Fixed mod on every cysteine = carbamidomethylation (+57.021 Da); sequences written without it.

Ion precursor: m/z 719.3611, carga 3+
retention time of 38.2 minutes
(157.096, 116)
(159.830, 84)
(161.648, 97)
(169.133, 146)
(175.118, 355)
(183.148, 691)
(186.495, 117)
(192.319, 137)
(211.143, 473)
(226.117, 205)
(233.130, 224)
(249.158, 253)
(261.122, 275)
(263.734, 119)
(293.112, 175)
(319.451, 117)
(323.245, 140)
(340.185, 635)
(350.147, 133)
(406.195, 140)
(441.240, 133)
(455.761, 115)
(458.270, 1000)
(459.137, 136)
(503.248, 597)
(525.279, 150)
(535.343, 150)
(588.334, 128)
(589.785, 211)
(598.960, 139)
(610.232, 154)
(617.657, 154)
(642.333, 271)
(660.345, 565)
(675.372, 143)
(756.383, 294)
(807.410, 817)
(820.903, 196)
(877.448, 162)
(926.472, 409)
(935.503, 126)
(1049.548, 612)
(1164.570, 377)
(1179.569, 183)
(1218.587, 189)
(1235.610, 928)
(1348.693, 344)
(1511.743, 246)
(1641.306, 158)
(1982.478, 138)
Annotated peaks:
y1 175.118
y4 458.270
y5 660.345
y6 807.410
y7 935.503
y8 1049.548
y8^2 525.279
y9 1164.570
y10 1235.610
y11 1348.693
y12 1511.743
y12^2 756.383
y13^2 820.903
y14^2 877.448
y4-NH3 441.240
y5-H2O 642.333
y10-NH3 1218.587
int. PL-CO 183.148
int. PL 211.143
int. YP 261.122
int. EY 293.112
int. PLE 340.185
int. FW(+15.99) 350.147
int. LEY 406.195
int. YPLE 503.248
Peptide call: AAYPLEYIADNKFW(+15.99)PSVR
ID confidence: 0.90
PTMs: oxidation on W14 | Monoisotopic mass: 2155.0738 Da | Precursor mass error: -5.7 ppm | Intensity explained: 71% | Cleavages seen: 12 of 17 | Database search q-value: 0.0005 | Protein's organism: Flavobacterium johnsoniae | Observed mass: 2155.061 Da

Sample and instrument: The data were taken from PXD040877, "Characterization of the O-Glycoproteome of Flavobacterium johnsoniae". Organism: Flavobacterium johnsoniae UW101. Sample details: strain: UW101; material: soluble fraction; extract: SDS-PAGE gel bands, trypsin digest. Digest: trypsin. Which instrument? Orbitrap Fusion Lumos.